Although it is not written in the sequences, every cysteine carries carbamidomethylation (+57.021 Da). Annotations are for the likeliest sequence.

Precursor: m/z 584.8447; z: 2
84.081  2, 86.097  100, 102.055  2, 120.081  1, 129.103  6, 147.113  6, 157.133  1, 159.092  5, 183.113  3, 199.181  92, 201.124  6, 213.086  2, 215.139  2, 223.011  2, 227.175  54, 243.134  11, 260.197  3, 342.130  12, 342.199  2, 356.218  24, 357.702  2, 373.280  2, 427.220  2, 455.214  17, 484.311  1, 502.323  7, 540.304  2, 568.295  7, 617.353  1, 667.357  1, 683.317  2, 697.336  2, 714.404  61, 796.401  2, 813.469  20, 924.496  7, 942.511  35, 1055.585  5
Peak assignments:
147.113,y1 +K
260.197,y2 +L
373.280,y3 +L
502.323,y4 +E
617.353,y5 +D
714.404,y6 +P
357.702,y6(2+)
813.469,y7 +V
942.511,y8 +E
1055.585,y9 +L
227.175,b2 +LL
356.218,b3 +E
667.357,b6 +VPD
796.401,b7 +E
129.103,y1-18
484.311,y4-18
924.496,y8-18
199.181,a2
213.086,internal-PD
215.139,internal-LE-28
243.134,internal-LE
342.130,internal-PDE
342.199,internal-LEV
455.214,internal-PDEL
568.295,internal-PDELL
84.081,immonium K-17
86.097,immonium L/I
102.055,immonium E
Assignment: LLEVPDELLK
Reliability: 99%
Theoretical neutral mass: 1167.6751 Da
Mass error: -0.2 ppm
Species: Nitrososphaera viennensis
Neutral mass: 1167.675 Da
Stretches of unproven order: none

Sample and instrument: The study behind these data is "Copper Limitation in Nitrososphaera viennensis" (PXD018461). Species: Nitrososphaera viennensis EN76. The study examines how the soil ammonia-oxidizing archaeon Nitrososphaera viennensis responds to copper limitation induced by the chelator TETA. Transcriptomics compared copper-limited and copper-replete cultures. Proteomics covered only two copper-limited cultures harvested on day 13, with no control proteomes. Experimental condition: strain: EN76; material: cells; treatment: copper limitation (TETA chelator); time: 13 days; extract: TRIzol protein extract. The proteins were cleaved with trypsin. The instrument used was Q Exactive Plus. Fragment peaks have been charge-reduced to 1+ wherever their charge could be determined.